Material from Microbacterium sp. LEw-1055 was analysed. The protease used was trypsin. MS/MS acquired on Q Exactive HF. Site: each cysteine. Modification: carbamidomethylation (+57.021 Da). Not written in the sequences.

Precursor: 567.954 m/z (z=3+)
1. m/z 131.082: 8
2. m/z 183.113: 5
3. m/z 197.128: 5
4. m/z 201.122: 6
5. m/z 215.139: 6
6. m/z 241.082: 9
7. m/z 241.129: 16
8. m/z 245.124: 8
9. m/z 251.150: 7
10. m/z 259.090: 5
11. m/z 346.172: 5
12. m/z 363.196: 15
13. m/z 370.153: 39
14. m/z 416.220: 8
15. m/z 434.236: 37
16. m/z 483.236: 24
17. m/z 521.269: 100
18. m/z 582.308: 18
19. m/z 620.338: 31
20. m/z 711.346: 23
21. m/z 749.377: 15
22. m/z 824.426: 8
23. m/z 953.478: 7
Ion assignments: y3 = 363.196, y4 = 434.236, y5 = 521.269, y6 = 620.338, y7 = 749.377, b3 = 370.153, b4 = 483.236, b5 = 582.308, b6 = 711.346, b7 = 824.426, b8 = 953.478, y2-NH3 = 245.124, y3-NH3 = 346.172, y4-H2O = 416.220, internal-EE-H2O = 241.082, internal-HL = 251.150, internal-EE = 259.090
Call: TMHLVELEEVSATRS
Estimated confidence: firm
Other candidates: -
Modifications: none
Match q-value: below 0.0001
Neutral mass: 1700.840 Da